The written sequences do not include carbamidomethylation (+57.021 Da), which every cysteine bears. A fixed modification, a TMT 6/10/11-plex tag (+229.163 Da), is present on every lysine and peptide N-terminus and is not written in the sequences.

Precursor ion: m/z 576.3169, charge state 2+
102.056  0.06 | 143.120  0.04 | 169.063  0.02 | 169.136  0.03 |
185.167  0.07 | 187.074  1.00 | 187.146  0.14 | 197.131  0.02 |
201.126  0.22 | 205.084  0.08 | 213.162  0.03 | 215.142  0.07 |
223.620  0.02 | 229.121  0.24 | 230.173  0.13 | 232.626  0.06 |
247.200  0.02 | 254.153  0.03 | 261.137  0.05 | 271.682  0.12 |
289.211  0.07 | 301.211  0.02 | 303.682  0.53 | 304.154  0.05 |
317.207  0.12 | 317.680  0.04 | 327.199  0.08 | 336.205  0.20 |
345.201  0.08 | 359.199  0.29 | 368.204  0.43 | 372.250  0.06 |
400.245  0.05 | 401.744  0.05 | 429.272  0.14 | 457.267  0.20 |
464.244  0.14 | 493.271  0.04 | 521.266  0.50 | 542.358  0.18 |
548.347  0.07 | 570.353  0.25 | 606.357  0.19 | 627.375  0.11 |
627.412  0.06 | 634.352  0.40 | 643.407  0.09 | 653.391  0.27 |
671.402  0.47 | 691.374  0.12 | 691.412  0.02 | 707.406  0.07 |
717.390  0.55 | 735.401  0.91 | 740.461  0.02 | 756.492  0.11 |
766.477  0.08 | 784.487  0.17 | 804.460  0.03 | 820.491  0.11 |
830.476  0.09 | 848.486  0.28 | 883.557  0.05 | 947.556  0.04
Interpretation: SM(+15.99)GITIVEG
Estimated probability: 99%
Molecular formula: C46[13C]4H87N10[15N]O17S; Precursor mass error: +7.4 ppm; Matched intensity: 66%; Bond coverage: 7 of 8; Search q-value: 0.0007; From protein: Large ribosomal subunit protein uL11 (rplK, B8G1V0); Position in protein: 134-142; Taxon: Desulfitobacterium hafniense; Measured neutral mass: 1150.619 Da
Identified fragments: 187.074 -> y2-H2O, 735.401 -> b5, 717.390 -> b5-H2O, 521.266 -> b3, 671.402 -> b5-CH4SO, 634.352 -> b4, 848.486 -> b6, 570.353 -> b4-CH4SO, 229.121 -> int. VE, 201.126 -> int. VE-CO, 457.267 -> b3-CH4SO, 606.357 -> a4, 784.487 -> b6-CH4SO, 187.146 -> int. IT-CO, 464.244 -> b2, 230.173 -> whole tag, 317.207 -> b1, 820.491 -> a6, 830.476 -> b6-H2O, 205.084 -> y2, 215.142 -> int. IT, 707.406 -> a5, 289.211 -> a1, 185.167 -> int. IV-CO, 102.056 -> imm(E), 400.245 -> b2-CH4SO, 304.154 -> y3, 883.557 -> b7-CH4SO, 493.271 -> a3, 947.556 -> b7, 213.162 -> int. IV, 197.131 -> int. IT-H2O

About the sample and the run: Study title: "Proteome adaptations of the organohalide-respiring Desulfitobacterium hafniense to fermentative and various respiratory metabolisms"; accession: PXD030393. Source organism: Desulfitobacterium hafniense DCB-2. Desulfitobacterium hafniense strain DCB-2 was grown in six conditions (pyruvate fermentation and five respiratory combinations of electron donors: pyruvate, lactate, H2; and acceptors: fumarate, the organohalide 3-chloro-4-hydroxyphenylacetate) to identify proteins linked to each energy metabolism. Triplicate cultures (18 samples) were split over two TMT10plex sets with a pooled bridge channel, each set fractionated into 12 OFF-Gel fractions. Sample details: strain: DCB-2; material: cells; extract: OFF-Gel peptide fraction; fraction: 01. Digested with trypsin. Instrument: Orbitrap Fusion Lumos; fragmentation: HCD.